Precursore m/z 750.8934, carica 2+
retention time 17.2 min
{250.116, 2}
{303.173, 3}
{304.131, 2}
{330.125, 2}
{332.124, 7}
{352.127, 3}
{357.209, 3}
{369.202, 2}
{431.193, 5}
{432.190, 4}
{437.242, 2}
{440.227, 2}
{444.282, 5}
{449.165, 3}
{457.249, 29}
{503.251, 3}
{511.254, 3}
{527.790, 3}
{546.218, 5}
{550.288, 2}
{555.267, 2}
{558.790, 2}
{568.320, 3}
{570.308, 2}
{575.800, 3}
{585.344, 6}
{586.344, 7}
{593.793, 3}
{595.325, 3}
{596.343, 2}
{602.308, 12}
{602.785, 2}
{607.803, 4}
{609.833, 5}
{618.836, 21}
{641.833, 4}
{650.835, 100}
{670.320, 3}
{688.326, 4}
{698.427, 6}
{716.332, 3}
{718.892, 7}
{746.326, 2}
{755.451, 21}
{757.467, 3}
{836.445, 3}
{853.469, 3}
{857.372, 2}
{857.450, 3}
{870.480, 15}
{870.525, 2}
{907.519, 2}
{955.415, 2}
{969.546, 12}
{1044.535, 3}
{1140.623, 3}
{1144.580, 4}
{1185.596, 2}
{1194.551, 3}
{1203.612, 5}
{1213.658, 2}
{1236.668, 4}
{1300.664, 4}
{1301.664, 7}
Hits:
1. SIPSM[Oxidation]VDGLKPGQR: near certain
Molecular formula: C63H109N19O21S
Monoisotopic mass: 1499.7766 Da
Mass error: -2.9 ppm
Explained intensity: 72%
Cleavages seen: 10 of 13
Source protein: DNA topoisomerase 2-alpha (Top2a, Q01320)
Taxon: Mus musculus
Measured neutral mass: 1499.772 Da
Ion assignments: 303.173: y2 | 457.249: y4 | 585.344: y5 | 698.427: y6 | 755.451: y7 | 870.480: y8 | 969.546: y9 | 558.790: y10^2 | 1203.612: y11 | 602.308: y11^2 | 1300.664: y12 | 650.835: y12^2 | 746.326: b7 | 1044.535: b10 | 440.227: y4-NH3 | 568.320: y5-NH3 | 1185.596: y11-H2O | 570.308: y11-CH4SO^2 | 593.793: y11-NH3^2 | 1236.668: y12-CH4SO | 618.836: y12-CH4SO^2 | 641.833: y12-H2O^2 | 718.892: precursor-CH4SO^2 | 332.124: PSM[Oxidation] internal | 431.193: PSM[Oxidation]V internal | 449.165: SM[Oxidation]VD internal | 546.218: PSM[Oxidation]VD internal

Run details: Sample from Mus musculus. The sample: material: spleen macrophages; health: beta-thalassemia; genotype: Hbbth3/+ (heterozygous beta1/beta2 globin deletion). The peptides come from proteins digested with trypsin. Spectra were acquired on timsTOF Pro 2.